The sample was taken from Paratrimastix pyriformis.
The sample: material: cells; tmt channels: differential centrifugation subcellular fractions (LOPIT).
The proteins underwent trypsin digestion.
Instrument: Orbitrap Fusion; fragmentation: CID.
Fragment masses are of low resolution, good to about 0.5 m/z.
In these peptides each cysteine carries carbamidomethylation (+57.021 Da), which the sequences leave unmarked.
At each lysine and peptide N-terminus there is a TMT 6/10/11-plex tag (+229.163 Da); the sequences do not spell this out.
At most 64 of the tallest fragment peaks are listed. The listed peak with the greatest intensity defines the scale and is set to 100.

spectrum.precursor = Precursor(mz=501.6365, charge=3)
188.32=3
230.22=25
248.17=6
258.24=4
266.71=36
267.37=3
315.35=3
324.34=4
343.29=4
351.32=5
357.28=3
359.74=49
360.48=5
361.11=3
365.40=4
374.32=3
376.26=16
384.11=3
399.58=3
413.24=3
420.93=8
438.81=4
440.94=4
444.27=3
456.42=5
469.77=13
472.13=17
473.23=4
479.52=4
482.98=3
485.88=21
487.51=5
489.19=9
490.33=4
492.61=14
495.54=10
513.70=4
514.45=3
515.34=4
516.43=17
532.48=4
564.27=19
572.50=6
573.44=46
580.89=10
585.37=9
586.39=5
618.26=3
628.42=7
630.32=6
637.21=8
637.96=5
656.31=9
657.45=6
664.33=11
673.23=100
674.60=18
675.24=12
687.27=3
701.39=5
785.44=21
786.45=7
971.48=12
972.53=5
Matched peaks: y1 +K at 376.26; y2 +R at 532.48; y2^2 at 266.71; y4^2 +AD at 359.74; y7^2 +LAE at 516.43; y8^2 +E at 580.89; b1 +L at 343.29; b2 +E at 472.13; b3 +L at 585.37; b4 +A at 656.31; b5 +E at 785.44; b7 +AD at 971.48; b8^2 +R at 564.27; y2-17 at 515.34; y3-17 at 630.32; a2 at 444.27; b2 M+1 at 473.23; b5 M+1 at 786.45; b7 M+1 at 972.53
Candidate: LELAEADRK
Chance of being right: 99%
PTMs: only the fixed ones
Formula: C60[13C]8H117N15[15N]2O20
Monoisotopic mass: 1501.8870 Da
Error: +0.5 ppm
Intensity explained: 37%
Backbone bonds with an ion: 7 of 8
Protein: Uncharacterized protein (PAPYR_4181, A0ABQ8UR10)
Position in protein: 131-139
Species: Paratrimastix pyriformis